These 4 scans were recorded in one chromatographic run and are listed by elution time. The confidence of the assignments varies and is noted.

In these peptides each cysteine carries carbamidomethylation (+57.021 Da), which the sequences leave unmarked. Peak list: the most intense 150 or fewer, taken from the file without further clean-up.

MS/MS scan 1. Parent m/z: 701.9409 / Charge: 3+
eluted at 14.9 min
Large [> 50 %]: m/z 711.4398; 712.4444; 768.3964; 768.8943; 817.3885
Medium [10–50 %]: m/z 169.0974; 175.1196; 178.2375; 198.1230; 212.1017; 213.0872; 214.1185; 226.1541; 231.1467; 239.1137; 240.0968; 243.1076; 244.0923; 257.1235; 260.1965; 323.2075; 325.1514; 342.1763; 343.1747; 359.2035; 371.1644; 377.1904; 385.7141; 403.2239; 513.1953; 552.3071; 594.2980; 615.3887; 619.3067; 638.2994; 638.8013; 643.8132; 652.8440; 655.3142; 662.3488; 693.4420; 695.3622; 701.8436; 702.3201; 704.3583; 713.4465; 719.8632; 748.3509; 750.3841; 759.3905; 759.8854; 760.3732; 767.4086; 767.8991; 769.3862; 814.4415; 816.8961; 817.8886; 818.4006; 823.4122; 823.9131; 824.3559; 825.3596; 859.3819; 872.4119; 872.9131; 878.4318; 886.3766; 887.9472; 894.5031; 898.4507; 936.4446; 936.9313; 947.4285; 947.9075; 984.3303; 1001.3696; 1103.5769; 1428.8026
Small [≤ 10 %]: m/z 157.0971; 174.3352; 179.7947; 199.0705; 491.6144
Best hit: RADSES[Phospho]EEDEQESEEVR
Estimated confidence: low, 50%
Other candidates: RADS[Phospho]ESEEDEQESEEVR [low, 40%]
Organism: Mus musculus
Precursor neutral mass: 2102.801 Da
Peak labels, taking the likeliest candidate: 619.3067 y5, 748.3509 y6, 859.3819 y7-NH3, 175.1196 y1, 984.3303 b8, 1001.3696 b9-H3PO4, 343.1747 b3

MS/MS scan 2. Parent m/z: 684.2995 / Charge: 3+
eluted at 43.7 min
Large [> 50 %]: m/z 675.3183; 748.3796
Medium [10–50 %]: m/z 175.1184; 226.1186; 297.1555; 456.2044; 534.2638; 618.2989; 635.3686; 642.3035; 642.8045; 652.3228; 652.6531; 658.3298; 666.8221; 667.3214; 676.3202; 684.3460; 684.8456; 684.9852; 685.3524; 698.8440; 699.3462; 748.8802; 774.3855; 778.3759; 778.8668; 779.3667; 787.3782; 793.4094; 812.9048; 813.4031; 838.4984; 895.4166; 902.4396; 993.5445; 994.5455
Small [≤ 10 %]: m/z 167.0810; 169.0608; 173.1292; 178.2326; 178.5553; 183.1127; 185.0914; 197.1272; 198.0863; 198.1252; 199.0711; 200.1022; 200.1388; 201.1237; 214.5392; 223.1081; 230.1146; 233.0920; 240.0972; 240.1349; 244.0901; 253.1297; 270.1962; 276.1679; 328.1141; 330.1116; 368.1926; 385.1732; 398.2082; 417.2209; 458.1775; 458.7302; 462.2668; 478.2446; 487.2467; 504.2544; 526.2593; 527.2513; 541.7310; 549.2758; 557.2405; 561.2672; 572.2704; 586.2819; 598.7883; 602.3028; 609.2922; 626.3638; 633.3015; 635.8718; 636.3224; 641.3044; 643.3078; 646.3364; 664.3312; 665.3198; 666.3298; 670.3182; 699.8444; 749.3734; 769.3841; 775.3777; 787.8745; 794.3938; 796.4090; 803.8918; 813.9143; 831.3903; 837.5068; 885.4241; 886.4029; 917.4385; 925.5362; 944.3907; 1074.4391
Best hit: AGS[Phospho]MEVLSETSSSRPGGYR
Estimated confidence: high, 99%
Other candidates: none close
PTMs: phosphorylation on S3
Monoisotopic mass: 2049.8827 Da
Organism: Mus musculus
Precursor neutral mass: 2049.877 Da
Peak labels: 748.3796 y14^2+, 698.8440 y13^2+, 642.3035 y12^2+, 699.3462 y13^2+ 13C, 813.4031 y15^2+ 13C, 748.8802 y14^2+ 13C, 642.8045 y12^2+ 13C, 175.1184 y1, 812.9048 y15^2+, 534.2638 y10^2+, 886.4029 b9-H3PO4, 775.3777 y7-NH3, 643.3078 y12^2+ 13C2, 549.2758 y5, 198.0863 b3-H3PO4, 557.2405 b6-H3PO4, 699.8444 y13^2+ 13C2, 458.1775 b5-H3PO4, 803.8918 y15-H2O^2+, 670.3182 b7-H3PO4, 633.3015 y12-H2O^2+, 598.7883 y11^2+
Probable co-eluting peptide: QTTAAAAATFSEQVGGGSGGAGR [z=3] - 230.1146 b2, 417.2209 y5, 504.2544 y6, 618.2989 y8, 675.3183 y9, 774.3855 y10, 902.4396 y11

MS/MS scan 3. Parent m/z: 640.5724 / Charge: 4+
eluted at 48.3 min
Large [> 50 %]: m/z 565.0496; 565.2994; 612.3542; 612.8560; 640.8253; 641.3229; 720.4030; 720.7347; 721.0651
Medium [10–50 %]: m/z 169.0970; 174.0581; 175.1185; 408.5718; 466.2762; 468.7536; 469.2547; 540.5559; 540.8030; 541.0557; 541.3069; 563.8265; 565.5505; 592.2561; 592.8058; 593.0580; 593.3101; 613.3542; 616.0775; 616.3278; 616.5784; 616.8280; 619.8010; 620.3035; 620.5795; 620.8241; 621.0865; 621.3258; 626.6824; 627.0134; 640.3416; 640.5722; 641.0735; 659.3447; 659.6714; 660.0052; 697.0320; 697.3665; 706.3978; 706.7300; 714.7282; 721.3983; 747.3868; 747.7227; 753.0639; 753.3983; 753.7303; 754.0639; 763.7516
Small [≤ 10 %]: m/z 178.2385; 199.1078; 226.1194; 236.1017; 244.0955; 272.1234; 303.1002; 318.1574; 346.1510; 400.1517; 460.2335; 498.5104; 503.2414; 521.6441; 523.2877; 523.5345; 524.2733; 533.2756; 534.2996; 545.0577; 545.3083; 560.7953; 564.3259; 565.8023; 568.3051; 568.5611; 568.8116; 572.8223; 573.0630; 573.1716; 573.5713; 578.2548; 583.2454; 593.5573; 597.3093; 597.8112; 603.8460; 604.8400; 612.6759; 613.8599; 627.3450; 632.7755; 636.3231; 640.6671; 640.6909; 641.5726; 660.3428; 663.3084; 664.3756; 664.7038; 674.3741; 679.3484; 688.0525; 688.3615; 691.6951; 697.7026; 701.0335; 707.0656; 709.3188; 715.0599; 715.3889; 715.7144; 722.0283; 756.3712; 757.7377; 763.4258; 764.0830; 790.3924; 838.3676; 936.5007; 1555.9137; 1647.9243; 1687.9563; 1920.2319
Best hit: [Acetyl]-MEPALGSERRS[Phospho]PPGPGVPRPPPR
Estimated confidence: fairly high, 85%
Other candidates: [Acetyl]-MEPALGS[Phospho]ERRSPPGPGVPRPPPR [very low, 5%]
PTMs: acetylation on the N-terminus and phosphorylation on S11
Monoisotopic mass: 2558.2577 Da
Organism: Mus musculus
Precursor neutral mass: 2558.260 Da
Peak labels, taking the likeliest candidate: 612.3542 y12^2+, 612.8560 y12^2+ 13C, 641.3229 prec^4+ 13C3, 640.8253 prec^4+ 13C, 565.2994 y21^4+ 13C, 565.0496 y21^4+, 619.8010 b11-H3PO4^2+, 565.5505 y21^4+ 13C2, 616.3278 prec-H3PO4^4+ 13C, 753.3983 y21^3+ 13C, 753.0639 y21^3+, 640.5722 prec^4+, 616.0775 prec-H3PO4^4+, 641.0735 prec^4+ 13C2, 620.3035 b11-H3PO4^2+ 13C, 753.7303 y21^3+ 13C2, 613.3542 y12^2+ 13C2, 697.3665 y19^3+ 13C, 616.5784 prec-H3PO4^4+ 13C2, 616.8280 prec-H3PO4^4+ 13C3, 697.0320 y19^3+, 408.5718 y12^3+, 563.8265 y11^2+, 754.0639 y21^3+ 13C3, 174.0581 b1, 466.2762 y4, 175.1185 y1, 568.3051 y15^3+, 613.8599 y12^2+ 13C3, 597.3093 y22^4+, 303.1002 b2, 565.8023 y21^4+ 13C3, 697.7026 y19^3+ 13C2, 564.3259 y11^2+ 13C, 603.8460 y12-NH3^2+, 400.1517 b3

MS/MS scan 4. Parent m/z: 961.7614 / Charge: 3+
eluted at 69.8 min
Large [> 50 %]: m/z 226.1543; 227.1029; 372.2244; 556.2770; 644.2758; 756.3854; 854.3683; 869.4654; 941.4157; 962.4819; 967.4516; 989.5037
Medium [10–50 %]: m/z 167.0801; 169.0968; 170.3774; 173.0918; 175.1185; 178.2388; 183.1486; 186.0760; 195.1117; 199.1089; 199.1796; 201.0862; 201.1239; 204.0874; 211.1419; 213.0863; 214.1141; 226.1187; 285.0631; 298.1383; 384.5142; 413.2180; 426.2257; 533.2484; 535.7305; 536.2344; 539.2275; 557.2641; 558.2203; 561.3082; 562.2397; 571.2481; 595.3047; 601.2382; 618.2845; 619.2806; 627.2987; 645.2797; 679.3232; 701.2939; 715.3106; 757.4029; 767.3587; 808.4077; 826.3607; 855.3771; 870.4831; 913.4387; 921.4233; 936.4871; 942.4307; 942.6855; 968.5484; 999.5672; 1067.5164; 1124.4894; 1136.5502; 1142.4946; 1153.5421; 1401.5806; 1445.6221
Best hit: EAPKEECPEAMEVETSVISIDS[Phospho]PQK
Estimated confidence: high, 98%
Other candidates: none close
PTMs: phosphorylation on S22
Monoisotopic mass: 2882.2603 Da
Precursor neutral mass: 2882.262 Da
Peak labels: 756.3854 y7-H3PO4, 854.3683 y7, 556.2770 y5-H3PO4, 372.2244 y3, 941.4157 b8, 644.2758 PKEEC internal, 869.4654 y8-H3PO4, 967.4516 y8, 1153.5421 y10, 855.3771 y7 13C, 1401.5806 b12, 757.4029 y14-H3PO4^2+, 968.5484 y9-H3PO4, 298.1383 b3, 173.0918 a2, 535.7305 b9^2+, 1136.5502 y10-NH3, 536.2344 b9^2+ 13C, 201.0862 b2, 701.2939 b12^2+, 539.2275 y4, 571.2481 b10^2+, 645.2797 PKEEC internal 13C, 562.2397 b10-H2O^2+

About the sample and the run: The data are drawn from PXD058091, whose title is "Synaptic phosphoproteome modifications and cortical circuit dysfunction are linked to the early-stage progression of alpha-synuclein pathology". The sample was obtained from Mus musculus. Conditions of this sample: strain: C57; material: sensorimotor cortex homogenate; treatment: alpha-synuclein preformed fibrils; time: 3 months post-injection; extract: phosphopeptide enrichment (PolyMAC). Digest: trypsin. MS/MS on Orbitrap Fusion Lumos, fragmentation by HCD.